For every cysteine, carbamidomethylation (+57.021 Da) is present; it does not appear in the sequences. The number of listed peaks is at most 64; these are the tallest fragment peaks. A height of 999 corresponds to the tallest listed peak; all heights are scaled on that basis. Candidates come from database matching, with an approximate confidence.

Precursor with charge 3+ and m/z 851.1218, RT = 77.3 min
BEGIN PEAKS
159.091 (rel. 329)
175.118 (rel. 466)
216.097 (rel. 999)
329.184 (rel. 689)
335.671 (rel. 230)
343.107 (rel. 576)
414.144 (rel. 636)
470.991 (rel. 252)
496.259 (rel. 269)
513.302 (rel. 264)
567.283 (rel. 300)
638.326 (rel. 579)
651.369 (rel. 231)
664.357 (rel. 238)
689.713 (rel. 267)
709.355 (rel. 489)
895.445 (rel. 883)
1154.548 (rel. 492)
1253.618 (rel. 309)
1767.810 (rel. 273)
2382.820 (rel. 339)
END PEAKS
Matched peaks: 175.118 y1, 496.259 y4, 567.283 y5, 638.326 y6, 709.355 y7, 895.445 y8, 1154.548 y11, 1253.618 y12, 216.097 b2, 329.184 b3, 513.302 b5, 159.091 immonium W
Proposed sequence: SQILASGLTVSQLVSTAWAAASSFR - 90%
Calculated monoisotopic mass: 2550.3442 Da
Precursor mass error: -0.2 ppm
Matched intensity: 67%
Cleavages seen: 11 of 24
Source protein: Catalase-peroxidase (katG, A0A7H9SJ49)
Location: 460-484
Observed mass: 2550.344 Da

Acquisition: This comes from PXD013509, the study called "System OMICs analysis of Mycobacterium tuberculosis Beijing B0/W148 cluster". The sample was obtained from Mycobacterium tuberculosis. Proteogenomic and multi-omics characterisation of Mycobacterium tuberculosis strain RUS_B0, a representative of the Beijing B0/W148 cluster, compared with reference strain H37Rv. Label-free proteomics of cultured cells was combined with genome and RNA-seq data to find expression differences, correct gene start sites and identify new genes; the H37Rv proteome came from a separate dataset. Cells grown statically in Middlebrook 7H9 with OADC, bead-beating lysis, SDS/DTT, 1D SDS-PAGE, in-gel trypsin digestion (fractionated or total load), C18 cleanup; nano-LC C18 with Q Exactive HF, data-dependent top-25 HCD. Sample conditions: material: cells; medium: Middlebrook 7H9 with OADC; extract: whole-cell lysate, in-gel trypsin digest. Protein cleavage by trypsin.